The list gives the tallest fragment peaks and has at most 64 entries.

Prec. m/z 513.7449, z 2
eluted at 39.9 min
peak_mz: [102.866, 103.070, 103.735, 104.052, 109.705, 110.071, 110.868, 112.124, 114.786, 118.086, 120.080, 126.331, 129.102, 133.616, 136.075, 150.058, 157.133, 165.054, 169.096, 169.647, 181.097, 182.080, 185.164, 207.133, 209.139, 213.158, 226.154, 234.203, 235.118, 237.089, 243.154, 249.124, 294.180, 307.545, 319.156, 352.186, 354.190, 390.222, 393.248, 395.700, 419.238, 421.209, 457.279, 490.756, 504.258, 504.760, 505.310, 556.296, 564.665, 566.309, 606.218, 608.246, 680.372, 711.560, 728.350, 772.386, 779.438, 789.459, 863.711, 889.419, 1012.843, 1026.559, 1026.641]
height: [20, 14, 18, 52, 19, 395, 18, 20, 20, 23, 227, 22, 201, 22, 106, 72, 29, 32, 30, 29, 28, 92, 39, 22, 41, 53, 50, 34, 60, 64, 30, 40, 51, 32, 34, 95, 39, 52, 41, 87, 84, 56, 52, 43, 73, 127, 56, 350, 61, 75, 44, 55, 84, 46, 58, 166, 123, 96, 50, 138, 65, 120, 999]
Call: HPAIHFSSM
Confidence: confident, 99%
Other possibilities: none in contention
Modifications: none
Molecular formula: C46H67N13O12S
Theoretical neutral mass: 1025.4753 Da
Intensity explained: 36%
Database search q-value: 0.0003
Precursor neutral mass: 1025.475 Da
Order not fixed by the main ion series: A3-I4
Identified fragments: 150.058 -> y(1), 237.089 -> y(2), 608.246 -> y(5), 889.419 -> y(8), 235.118 -> b(2), 419.238 -> b(4), 556.296 -> b(5), 352.186 -> b(6)(2+), 395.700 -> b(7)(2+), 772.386 -> b(7)-18, 566.309 -> internal-PAIHF, 104.052 -> imm(M), 110.071 -> imm(H), 120.080 -> imm(F)

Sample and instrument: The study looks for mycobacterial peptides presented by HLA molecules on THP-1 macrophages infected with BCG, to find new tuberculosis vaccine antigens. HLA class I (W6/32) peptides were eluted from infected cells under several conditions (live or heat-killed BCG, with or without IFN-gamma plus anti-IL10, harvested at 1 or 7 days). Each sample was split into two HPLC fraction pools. Sample details: organism: Homo sapiens infected with Mycobacterium bovis BCG; strain: THP-1; material: macrophage-like cells (PMA-differentiated); treatment: infection with BCG-GFP; extract: HLA class I-bound peptides (W6/32 immunoprecipitation); fraction: pooled odd HPLC fractions. Undigested sample; no protease applied. The spectra were recorded on Orbitrap Fusion Lumos.